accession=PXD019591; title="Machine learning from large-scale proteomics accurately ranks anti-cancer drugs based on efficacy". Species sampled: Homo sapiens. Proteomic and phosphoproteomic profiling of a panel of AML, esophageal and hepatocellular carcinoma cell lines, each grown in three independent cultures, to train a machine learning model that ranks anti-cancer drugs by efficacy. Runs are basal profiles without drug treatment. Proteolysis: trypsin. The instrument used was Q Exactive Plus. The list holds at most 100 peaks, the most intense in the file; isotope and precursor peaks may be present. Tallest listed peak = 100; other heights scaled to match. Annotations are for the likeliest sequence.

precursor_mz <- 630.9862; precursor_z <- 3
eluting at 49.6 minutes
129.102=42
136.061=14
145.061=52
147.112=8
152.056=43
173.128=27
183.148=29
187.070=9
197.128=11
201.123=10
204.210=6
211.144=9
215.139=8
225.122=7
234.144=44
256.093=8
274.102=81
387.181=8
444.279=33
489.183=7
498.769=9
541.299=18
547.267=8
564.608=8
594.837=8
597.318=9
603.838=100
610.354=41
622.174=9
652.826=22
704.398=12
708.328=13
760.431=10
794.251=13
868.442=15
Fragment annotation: 147.11 = y1 +K | 234.14 = y2 +S | 444.28 = y4 +PI | 708.33 = y6 +PS[Phospho] | 652.83 = y11²⁺ | 145.06 = b2 +SG | 274.10 = b3 +E | 387.18 = b4 +I | 129.10 = y1-H2O | 610.35 = y6-H3PO4 | 868.44 = y8-H3PO4 | 498.77 = y9-H3PO4²⁺ | 603.84 = y11-H3PO4²⁺ | 760.43 = y14-H3PO4²⁺ | 256.09 = b3-H2O | 173.13 = int(IS-CO) | 183.15 = int(LP-CO) | 187.07 = int(GE) | 201.12 = int(IS) | 211.14 = int(LP) | 597.32 = int(PIKEE)
Putative peptide: SGEISLPIKEEPS[Phospho]PISK
Posterior probability: 0.99
Alternatives: none found
PTMs: phosphorylation on S13
Elemental formula: C80H136N19O31P
Monoisotopic mass: 1889.9387 Da
Precursor error: -1.0 ppm
Matched intensity: 77%
Cleavages seen: 8 of 16
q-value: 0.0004
Measured neutral mass: 1889.937 Da
Order not shown by the fragments: S1-G2, S5-L6, P7-E11, P12-S13, P14-I15